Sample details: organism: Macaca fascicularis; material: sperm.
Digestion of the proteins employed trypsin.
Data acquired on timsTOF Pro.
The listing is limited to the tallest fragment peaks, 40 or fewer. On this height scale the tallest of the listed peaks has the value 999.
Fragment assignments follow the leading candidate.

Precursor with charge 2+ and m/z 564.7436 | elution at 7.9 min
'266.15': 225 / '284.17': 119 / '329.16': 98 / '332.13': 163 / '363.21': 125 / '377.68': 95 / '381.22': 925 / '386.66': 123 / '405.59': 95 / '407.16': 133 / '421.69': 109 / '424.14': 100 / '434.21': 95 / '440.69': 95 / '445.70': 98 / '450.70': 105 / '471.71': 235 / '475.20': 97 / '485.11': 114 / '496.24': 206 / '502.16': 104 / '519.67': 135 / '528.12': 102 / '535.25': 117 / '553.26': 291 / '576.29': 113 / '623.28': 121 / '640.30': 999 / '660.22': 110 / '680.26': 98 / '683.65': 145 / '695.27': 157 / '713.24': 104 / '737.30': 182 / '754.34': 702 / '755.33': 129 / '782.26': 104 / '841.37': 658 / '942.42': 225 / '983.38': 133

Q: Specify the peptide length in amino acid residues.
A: The peptide is 11 residues long.

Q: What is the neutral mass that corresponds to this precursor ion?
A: Result 1127.473 Da; calc: (m/z − 1.00728) × 2.

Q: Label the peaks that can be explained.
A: 284.17 y2 +HK | 381.22 y3 +P | 496.24 y4 +D | 553.26 y5 +G | 640.30 y6 +S | 754.34 y7 +N | 377.68 y7^2 | 841.37 y8 +S | 942.42 y9 +T | 471.71 y9^2 | 363.21 y3-H2O | 535.25 y5-H2O | 623.28 y6-NH3 | 737.30 y7-NH3

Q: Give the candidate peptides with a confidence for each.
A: {"GETSNSGDPHK": "99%"}

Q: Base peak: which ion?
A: m/z 640.30 is y6: the last 6 residues (SGDPHK), charge 1+.

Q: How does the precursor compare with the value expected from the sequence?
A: Compared with the calculated m/z (564.7494), the error amounts to -10.3 ppm.

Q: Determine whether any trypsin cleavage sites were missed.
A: Count: 0.

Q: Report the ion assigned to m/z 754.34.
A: m/z 754.34 represents y7, namely the last 7 residues (NSGDPHK), charge 1+.